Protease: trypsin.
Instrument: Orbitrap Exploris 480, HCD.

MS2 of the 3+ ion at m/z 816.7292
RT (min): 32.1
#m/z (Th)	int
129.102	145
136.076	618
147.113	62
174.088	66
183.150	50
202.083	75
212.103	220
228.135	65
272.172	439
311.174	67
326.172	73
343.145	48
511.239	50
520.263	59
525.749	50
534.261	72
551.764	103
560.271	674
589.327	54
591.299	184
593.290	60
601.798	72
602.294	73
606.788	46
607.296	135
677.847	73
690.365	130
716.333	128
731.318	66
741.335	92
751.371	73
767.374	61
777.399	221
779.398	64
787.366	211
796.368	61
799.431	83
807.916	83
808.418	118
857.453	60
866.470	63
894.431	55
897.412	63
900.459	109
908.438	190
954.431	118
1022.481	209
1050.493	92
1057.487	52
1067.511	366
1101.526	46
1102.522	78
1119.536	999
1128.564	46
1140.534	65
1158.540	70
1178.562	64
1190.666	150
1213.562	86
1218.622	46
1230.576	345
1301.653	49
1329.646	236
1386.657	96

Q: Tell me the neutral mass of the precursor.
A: Subtract 1.00728 from the m/z and multiply the result by 3: 2447.166 Da.

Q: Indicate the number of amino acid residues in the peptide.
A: 22 residues.

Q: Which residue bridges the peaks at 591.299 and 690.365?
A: Gap: 99.066 | Match: valine (V) | Residue mass: 99.068

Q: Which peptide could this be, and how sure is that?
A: NSNTELHTGIYVPNMSVSDLEK, very high

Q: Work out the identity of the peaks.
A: 129.10 (y1-H2O) | 136.08 (imm(Y)) | 147.11 (y1) | 174.09 (a2) | 202.08 (b2) | 212.10 (internal-PN) | 311.17 (internal-VPN) | 343.15 (internal-PNM) | 525.75 (b10-NH3²⁺) | 534.26 (b10²⁺) | 551.76 (y10-NH3²⁺) | 560.27 (y10²⁺) | 591.30 (y5) | 606.79 (b11-H2O²⁺) | 690.37 (y6) | 777.40 (y7) | 796.37 (b7) | 897.41 (b8) | 908.44 (y8) | 954.43 (b9) | 1022.48 (y9) | 1050.49 (b10-NH3) | 1067.51 (b10) | 1101.53 (y10-H2O) | 1102.52 (y10-NH3) | 1119.54 (y10) | 1213.56 (b11-NH3) | 1230.58 (b11) | 1301.65 (a12) | 1329.65 (b12)

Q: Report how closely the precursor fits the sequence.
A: The calculated m/z is 816.7286, so the error is +0.8 ppm.

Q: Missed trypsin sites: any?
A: None.